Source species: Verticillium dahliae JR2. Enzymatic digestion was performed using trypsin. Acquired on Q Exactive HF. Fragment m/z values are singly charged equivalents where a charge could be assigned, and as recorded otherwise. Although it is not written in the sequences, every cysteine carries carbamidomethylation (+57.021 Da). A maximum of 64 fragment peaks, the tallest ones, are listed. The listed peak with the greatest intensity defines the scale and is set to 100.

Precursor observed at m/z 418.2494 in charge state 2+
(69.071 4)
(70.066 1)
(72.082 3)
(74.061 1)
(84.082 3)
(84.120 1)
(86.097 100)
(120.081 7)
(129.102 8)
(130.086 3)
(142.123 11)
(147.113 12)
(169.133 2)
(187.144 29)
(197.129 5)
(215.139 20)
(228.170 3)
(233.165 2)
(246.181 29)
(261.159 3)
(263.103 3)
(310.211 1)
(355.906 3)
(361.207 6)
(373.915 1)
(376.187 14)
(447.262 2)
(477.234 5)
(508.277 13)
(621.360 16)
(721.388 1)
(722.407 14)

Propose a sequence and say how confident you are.
ITIFDVK (0.99)

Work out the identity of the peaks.
Imm-V at 72.082, Imm-T at 74.061, Imm-K-NH3 at 84.082, Imm-L/I at 86.097, Imm-F at 120.081, y1-H2O at 129.102, y1-NH3 at 130.086, y1 at 147.113, a2 at 187.144, b2-H2O at 197.129, b2 at 215.139, y2-H2O at 228.170, IF-CO internal at 233.165, y2 at 246.181, IF internal at 261.159, FD internal at 263.103, b3-H2O at 310.211, y3 at 361.207, IFD internal at 376.187, TIFD internal at 477.234, y4 at 508.277, y5 at 621.360, y6 at 722.407

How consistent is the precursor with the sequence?
The m/z calculates to 418.2498, so the error is -1.0 ppm.

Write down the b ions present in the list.
b2.

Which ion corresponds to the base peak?
m/z 86.097 is due to Imm-L/I, that is, the immonium ion of leucine or isoleucine.